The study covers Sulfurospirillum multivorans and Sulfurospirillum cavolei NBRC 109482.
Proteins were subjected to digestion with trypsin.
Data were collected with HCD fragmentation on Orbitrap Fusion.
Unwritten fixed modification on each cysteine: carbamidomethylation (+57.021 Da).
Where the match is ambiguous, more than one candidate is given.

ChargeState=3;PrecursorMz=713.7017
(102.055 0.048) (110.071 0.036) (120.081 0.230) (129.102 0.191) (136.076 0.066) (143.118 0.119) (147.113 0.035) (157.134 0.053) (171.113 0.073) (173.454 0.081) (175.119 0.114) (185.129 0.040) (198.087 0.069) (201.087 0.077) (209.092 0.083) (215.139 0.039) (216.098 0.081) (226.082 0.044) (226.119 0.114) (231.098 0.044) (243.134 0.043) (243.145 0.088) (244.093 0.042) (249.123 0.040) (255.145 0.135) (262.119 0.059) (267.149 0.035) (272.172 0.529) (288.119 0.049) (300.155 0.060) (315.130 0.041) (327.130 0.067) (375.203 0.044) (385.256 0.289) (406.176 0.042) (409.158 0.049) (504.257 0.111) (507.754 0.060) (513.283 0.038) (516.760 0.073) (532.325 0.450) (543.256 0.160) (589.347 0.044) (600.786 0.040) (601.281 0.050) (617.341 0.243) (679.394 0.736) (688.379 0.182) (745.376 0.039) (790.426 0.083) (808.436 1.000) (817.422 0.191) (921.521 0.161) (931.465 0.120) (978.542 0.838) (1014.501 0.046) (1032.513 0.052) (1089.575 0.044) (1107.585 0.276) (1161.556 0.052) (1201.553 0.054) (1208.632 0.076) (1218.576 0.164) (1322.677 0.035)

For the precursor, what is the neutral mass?
2138.083 Da; that is (m/z − 1.00728) times 3.

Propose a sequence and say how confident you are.
NKGGFIAENTEGIEFFLPR
Confidence: 95%

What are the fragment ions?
{"102.055": "immonium E", "120.081": "immonium F", "143.118": "int GI-CO", "157.134": "int IA-CO", "171.113": "int GI", "175.119": "y1", "185.129": "int IA", "198.087": "int NT-H2O", "201.087": "int AE", "215.139": "int IE-CO", "216.098": "int NT", "226.082": "int EN-H2O", "226.119": "b2-NH3", "231.098": "int TE", "243.134": "int IE", "243.145": "b2", "244.093": "int EN", "255.145": "y2-NH3", "262.119": "int GGF", "272.172": "y2", "288.119": "int TEG", "300.155": "int EGI", "315.130": "int AEN", "375.203": "int GGFI", "385.256": "y3", "504.257": "b5", "507.754": "b10-H2O 2+", "516.760": "b10 2+", "532.325": "y4", "589.347": "a6", "600.786": "b12-H2O 2+", "601.281": "b12-NH3 2+", "617.341": "b6", "679.394": "y5", "688.379": "b7", "790.426": "y6-H2O", "808.436": "y6", "817.422": "b8", "921.521": "y7", "931.465": "b9", "978.542": "y8", "1014.501": "b10-H2O", "1032.513": "b10", "1089.575": "y9-H2O", "1107.585": "y9", "1161.556": "b11", "1201.553": "b12-NH3", "1208.632": "y10", "1218.576": "b12", "1322.677": "y11"}

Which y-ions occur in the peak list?
y1, y2, y3, y4, y5, y6, y7, y8, y9, y10 and y11.

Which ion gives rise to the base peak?
What appears at m/z 808.436 is y6, namely the last 6 residues (EFFLPR), charge 1+.